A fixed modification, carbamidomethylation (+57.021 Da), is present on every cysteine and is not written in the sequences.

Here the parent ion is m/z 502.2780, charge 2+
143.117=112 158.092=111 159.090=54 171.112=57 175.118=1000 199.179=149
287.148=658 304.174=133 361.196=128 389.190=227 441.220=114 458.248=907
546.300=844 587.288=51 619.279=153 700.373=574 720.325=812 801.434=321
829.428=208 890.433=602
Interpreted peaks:
175.118 y1
361.196 y2
458.248 y3
587.288 y4
700.373 y5
304.174 b2
546.300 b4
829.428 b6
158.092 y1-NH3
441.220 y3-NH3
287.148 b2-NH3
801.434 a6
159.090 immonium W
Rank 1: FRLEPWR
Conf.: 98%
Also possible: none
Formula: C48H70N14O10 | Bond coverage: 5 of 6 | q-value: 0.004 | Precursor neutral mass: 1002.541 Da | Stretches of unproven order: F1-R2

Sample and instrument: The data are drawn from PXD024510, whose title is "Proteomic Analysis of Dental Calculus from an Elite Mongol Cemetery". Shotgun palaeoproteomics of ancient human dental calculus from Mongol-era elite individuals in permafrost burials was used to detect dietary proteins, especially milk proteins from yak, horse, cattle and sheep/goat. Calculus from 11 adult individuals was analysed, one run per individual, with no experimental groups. Experimental condition: organism: Homo sapiens; material: dental calculus (archaeological); extract: SP3 protein extraction, trypsin digest. Enzyme: trypsin.